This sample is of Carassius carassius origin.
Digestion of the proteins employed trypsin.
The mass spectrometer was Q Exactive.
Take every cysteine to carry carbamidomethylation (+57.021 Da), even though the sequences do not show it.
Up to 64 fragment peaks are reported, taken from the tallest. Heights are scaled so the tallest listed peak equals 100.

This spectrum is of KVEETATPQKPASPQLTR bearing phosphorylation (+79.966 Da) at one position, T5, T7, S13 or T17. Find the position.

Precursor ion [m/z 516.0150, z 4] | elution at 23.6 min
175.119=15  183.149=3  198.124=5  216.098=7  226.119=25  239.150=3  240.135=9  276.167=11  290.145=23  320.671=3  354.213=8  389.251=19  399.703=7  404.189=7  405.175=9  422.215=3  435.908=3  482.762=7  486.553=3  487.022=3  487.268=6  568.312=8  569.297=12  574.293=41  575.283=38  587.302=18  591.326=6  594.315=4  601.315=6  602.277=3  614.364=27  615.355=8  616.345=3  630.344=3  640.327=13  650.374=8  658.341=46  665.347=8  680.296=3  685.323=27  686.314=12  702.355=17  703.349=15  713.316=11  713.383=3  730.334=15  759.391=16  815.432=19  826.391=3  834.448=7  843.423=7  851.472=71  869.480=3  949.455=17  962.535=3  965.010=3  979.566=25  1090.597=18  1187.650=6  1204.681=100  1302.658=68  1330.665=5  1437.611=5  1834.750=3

Take y2 at 276.167, y3 at 389.251 and y5 at 614.364: this evidence fits S13 and not T17. The ions b7 at 759.391, y8 at 949.455 and y11 at 1302.658 fit S13 and not T7. The ion evidence from b5 at 587.302, b6 at 658.341 and y11 at 1302.658 matches a modified S13 and not a modification on T5. The modification lies on S13, hence KVEETATPQKPAS(ph)PQLTR.

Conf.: 0.99
Ions assigned:
mz,ion
175.119,y1
276.167,y2
389.251,y3
614.364,y5
949.455,y8
1302.658,y11
702.355,y12 2+
587.302,b5
658.341,b6
759.391,b7
851.472,y8-H3PO4
979.566,y9-H3PO4
1204.681,y11-H3PO4
569.297,b5-H2O
640.327,b6-H2O
320.671,b6-H2O 2+
630.344,a6
198.124,PQ-CO internal
226.119,PQ internal
354.213,PQK internal